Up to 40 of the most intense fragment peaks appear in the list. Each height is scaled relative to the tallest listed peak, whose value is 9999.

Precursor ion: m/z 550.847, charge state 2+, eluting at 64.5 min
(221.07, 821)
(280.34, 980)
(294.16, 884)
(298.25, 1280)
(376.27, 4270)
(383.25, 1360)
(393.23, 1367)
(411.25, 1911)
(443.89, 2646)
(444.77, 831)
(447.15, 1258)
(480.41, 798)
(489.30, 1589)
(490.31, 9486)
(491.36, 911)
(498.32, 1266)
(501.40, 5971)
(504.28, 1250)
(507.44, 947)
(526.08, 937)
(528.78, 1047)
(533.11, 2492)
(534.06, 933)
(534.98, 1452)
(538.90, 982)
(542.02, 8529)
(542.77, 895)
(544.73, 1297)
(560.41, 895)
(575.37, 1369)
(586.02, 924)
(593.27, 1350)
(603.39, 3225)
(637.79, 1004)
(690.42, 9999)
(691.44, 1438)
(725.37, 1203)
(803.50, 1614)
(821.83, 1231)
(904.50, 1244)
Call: VPTISINK[+229.1629] - 0.99
Chemical formula: C47[13C]4H90N11[15N]O14
Calculated monoisotopic mass: 1099.6804 Da
Explained intensity: 68%
Precursor neutral mass: 1099.679 Da
Stretches of unproven order: none
Labelled peaks: 298.25: b3 | 376.27: y1 | 383.25: a4 | 393.23: b4-H2O | 411.25: b4 | 480.41: b5-H2O | 490.31: y2 | 491.36: y2 M+1 | 498.32: b5 | 501.40: y7 2+ | 542.02: precursor-H2O 2+ | 593.27: b6-H2O | 603.39: y3 | 690.42: y4 | 691.44: y4 M+1 | 725.37: b7 | 803.50: y5 | 904.50: y6

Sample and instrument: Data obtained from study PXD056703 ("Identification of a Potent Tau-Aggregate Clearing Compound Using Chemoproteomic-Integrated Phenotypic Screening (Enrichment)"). The sample originates from Homo sapiens. Recorded for this sample: strain: SH-SY5Y; material: cell lysate; extract: streptavidin enrichment of probe-labelled proteins. The protease used was trypsin. Setup: Orbitrap Fusion Lumos, CID. Fragment m/z values are accurate only to about 0.5.